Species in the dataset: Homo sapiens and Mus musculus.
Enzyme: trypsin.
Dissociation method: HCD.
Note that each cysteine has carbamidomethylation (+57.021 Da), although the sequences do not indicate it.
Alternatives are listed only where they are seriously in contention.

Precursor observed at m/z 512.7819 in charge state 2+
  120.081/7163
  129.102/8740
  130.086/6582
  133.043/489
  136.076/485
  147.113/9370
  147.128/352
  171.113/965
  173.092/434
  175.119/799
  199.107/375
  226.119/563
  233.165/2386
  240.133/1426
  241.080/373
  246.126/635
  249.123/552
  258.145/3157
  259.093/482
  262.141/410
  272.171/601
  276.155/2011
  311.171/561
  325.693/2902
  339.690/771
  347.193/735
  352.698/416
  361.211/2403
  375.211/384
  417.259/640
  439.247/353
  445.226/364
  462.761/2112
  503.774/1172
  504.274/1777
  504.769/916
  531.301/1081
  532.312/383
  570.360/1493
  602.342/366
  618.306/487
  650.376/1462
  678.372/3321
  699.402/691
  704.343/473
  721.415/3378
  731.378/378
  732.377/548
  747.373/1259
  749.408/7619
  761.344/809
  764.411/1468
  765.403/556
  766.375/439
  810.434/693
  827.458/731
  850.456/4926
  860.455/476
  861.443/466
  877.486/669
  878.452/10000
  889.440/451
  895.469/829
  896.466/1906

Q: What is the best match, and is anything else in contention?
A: FIRNFAEK (99%)

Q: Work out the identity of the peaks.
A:
| m/z | ion |
|---|---|
| 147.113 | y1 |
| 276.155 | y2 |
| 347.193 | y3 |
| 764.411 | y6 |
| 877.486 | y7 |
| 439.247 | y7 2+ |
| 417.259 | b3 |
| 531.301 | b4 |
| 678.372 | b5 |
| 339.690 | b5 2+ |
| 749.408 | b6 |
| 375.211 | b6 2+ |
| 878.452 | b7 |
| 129.102 | y1-H2O |
| 130.086 | y1-NH3 |
| 258.145 | y2-H2O |
| 747.373 | y6-NH3 |
| 732.377 | b6-NH3 |
| 233.165 | a2 |
| 650.376 | a5 |
| 721.415 | a6 |
| 850.456 | a7 |
| 503.774 | prec-H2O 2+ |
| 120.081 | imm(F) |

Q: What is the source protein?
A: ATP synthase F(0) complex subunit g, mitochondrial (Atp5mg, Q9CPQ8, Mus musculus), residues 4 to 11.

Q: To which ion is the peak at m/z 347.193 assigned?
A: The peak at m/z 347.193 comes from y3, that is, the last 3 residues (AEK), charge 1+.

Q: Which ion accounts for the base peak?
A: The ion b7 accounts for m/z 878.452: the first 7 residues (FIRNFAE), charge 1+.

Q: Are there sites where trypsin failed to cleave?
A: 1, after R3.